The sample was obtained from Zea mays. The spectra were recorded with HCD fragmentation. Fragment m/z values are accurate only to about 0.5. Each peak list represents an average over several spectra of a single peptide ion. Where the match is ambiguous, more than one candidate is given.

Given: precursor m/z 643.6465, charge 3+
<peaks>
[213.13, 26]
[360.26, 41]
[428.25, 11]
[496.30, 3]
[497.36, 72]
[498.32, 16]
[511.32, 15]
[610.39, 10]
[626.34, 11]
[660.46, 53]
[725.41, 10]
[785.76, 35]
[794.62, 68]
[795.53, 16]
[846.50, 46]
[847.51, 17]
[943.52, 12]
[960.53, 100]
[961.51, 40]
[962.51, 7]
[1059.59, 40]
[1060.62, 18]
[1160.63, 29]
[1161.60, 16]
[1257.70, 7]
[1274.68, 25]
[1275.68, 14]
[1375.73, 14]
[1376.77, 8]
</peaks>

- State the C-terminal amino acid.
  Arginine, i.e. R.

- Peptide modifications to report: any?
  The answer is no.

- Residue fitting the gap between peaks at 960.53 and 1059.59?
  The match is valine (V): gap 99.06, residue mass 99.07.

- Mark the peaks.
  y3 360.26 | y4 497.36 | y5 660.46 | y6 846.50 | y7 960.53 | y8 1059.59 | y9 1160.63 | y10 1274.68 | y11 1375.73 | y13++ 794.62 | b13++ 785.76 | y7-NH3 943.52 | y10-NH3 1257.70 | b11-H2O++ 626.34 | y4 M+1 498.32 | y6 M+1 847.51 | y7 M+1 961.51 | y8 M+1 1060.62 | y9 M+1 1161.60 | y10 M+1 1275.68 | y11 M+1 1376.77

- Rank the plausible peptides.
  1. IIDPDTNTVNWYHANR [0.99]

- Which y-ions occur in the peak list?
  y3, y4, y5, y6, y7, y8, y9, y10, y11 and y13.